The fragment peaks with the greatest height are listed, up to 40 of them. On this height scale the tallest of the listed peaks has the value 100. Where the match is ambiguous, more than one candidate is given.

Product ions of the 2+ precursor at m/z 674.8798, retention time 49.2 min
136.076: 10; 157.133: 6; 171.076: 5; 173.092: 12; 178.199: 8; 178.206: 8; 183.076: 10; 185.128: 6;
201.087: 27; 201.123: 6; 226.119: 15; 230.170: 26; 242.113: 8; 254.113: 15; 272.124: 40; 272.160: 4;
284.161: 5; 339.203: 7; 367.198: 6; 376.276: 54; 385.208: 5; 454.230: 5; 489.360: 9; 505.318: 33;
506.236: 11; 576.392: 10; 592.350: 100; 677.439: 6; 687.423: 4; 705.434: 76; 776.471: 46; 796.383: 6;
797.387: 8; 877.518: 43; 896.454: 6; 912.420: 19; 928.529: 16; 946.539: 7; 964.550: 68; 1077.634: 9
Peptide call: EAALSTALSEK(tmt)
Chance of being right: 99%
Other contenders: -
Mods: a TMT 6/10/11-plex tag on K11; Calculated monoisotopic mass: 1347.7449 Da; Backbone bonds with an ion: 9 of 10; Protein: Prelamin-A/C (Lmna, P48678)
Identified fragments: 376.276 is y1, 505.318 is y2, 592.350 is y3, 705.434 is y4, 776.471 is y5, 877.518 is y6, 964.550 is y7, 1077.634 is y8, 201.087 is b2, 272.124 is b3, 385.208 is b4, 687.423 is y4-H2O, 946.539 is y7-H2O, 183.076 is b2-H2O, 254.113 is b3-H2O, 367.198 is b4-H2O, 454.230 is b5-H2O, 173.092 is a2, 157.133 is internal-AL-CO, 185.128 is internal-AL, 201.123 is internal-LS, 272.160 is internal-ALS, 230.170 is cleaved tag

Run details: Source species: Mus musculus. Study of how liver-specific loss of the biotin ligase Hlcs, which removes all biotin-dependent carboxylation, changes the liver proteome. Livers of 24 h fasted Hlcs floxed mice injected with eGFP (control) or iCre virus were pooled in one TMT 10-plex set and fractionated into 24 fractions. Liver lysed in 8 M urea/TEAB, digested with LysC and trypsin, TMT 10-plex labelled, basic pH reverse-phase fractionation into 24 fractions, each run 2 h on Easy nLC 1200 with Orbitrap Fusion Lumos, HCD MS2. Sample details: run type: fraction series; material: liver; genotype: Hlcs floxed; time: 24 h fasted; tmt mix: eGFP-injected control and iCre-injected Hlcs liver knockout; fraction: 24. Digestion of the proteins employed trypsin. Spectra were acquired by HCD fragmentation; the instrument was Orbitrap Fusion Lumos.